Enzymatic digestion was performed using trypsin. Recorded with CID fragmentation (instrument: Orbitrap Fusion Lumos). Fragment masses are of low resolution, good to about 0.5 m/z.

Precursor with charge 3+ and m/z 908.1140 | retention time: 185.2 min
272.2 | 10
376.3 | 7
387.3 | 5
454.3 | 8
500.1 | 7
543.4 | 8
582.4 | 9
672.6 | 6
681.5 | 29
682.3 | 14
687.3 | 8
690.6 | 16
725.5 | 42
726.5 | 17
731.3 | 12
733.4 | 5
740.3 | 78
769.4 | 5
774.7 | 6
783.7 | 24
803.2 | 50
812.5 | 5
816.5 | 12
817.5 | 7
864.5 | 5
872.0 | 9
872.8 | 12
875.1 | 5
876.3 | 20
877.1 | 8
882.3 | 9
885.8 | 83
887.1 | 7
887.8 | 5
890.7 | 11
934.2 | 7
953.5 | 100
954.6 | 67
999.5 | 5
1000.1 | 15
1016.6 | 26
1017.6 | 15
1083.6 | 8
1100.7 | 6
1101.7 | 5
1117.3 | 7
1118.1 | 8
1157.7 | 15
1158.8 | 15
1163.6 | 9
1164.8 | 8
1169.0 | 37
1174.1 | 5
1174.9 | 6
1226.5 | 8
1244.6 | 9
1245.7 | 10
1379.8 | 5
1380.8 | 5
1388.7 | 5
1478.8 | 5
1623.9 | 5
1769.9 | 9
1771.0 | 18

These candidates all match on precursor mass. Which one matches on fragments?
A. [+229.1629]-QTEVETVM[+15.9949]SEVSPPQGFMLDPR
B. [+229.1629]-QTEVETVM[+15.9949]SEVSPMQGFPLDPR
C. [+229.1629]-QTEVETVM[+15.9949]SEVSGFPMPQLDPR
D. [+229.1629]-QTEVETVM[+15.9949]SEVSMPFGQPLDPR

C: [+229.1629]-QTEVETVM[+15.9949]SEVSGFPMPQLDPR.

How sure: 0.99
What each peak is: y2 = 272.2 | y3 = 387.3 | b8²⁺ = 582.4 | y12²⁺ = 672.6 | b10²⁺ = 690.6 | y6 = 725.5 | y6+i = 726.5 | b11²⁺ = 740.3 | b12-H2O²⁺ = 774.7 | b12²⁺ = 783.7 | b13-H2O²⁺ = 803.2 | b5 = 816.5 | b5+i = 817.5 | b14²⁺ = 885.8 | b15²⁺ = 934.2 | y8 = 953.5 | y8+i = 954.6 | b7 = 1016.6 | b7+i = 1017.6 | y9-NH3 = 1083.6 | y9 = 1100.7 | y9+i = 1101.7 | y10 = 1157.7 | b8 = 1163.6 | b8+i = 1164.8 | b19²⁺ = 1169.0 | y21-H2O²⁺ = 1174.1 | b20²⁺ = 1226.5 | y11 = 1244.6 | b10 = 1379.8 | b10+i = 1380.8 | b11 = 1478.8 | b14 = 1769.9